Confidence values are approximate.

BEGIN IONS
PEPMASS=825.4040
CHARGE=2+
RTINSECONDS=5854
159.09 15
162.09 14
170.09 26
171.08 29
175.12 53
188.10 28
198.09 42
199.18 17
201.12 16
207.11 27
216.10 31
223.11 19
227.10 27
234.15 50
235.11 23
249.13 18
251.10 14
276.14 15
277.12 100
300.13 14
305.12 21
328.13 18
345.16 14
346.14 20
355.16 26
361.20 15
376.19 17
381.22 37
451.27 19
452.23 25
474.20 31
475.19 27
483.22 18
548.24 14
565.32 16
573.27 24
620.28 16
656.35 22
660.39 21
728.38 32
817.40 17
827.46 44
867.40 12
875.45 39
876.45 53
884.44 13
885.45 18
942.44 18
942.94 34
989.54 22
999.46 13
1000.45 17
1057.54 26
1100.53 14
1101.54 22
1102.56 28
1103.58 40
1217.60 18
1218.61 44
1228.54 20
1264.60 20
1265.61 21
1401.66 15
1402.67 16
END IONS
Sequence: [Delta:H(2)C(2)]-YDKDNLFYIYNR
ID confidence: fairly high, 85%
Not ruled out: something else - very low, 15%
Modified residues: an acetaldehyde adduct on the N-terminus; Monoisotopic mass: 1648.7886 Da; Mass error: +3.0 ppm; Backbone bonds with an ion: 8 of 11; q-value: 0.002; Neutral mass: 1648.793 Da; Order taken from the database: Y1-D2, N5-L6, Y10-N11
Matched peaks: 162.09 [a1], 175.12 [y1], 277.12 [a2], 305.12 [b2], 452.23 [y3], 548.24 [b4], 565.32 [y4], 728.38 [y5], 875.45 [y6], 1217.60 [y9]

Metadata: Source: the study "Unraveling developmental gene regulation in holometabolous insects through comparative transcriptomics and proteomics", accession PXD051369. Biological source: Bombyx mori. Recorded for this sample: material: whole animal; time: egg, freshly laid (white); stage: egg. The proteins underwent trypsin digestion. Mass spectrometer Orbitrap Exploris 480, fragmentation HCD.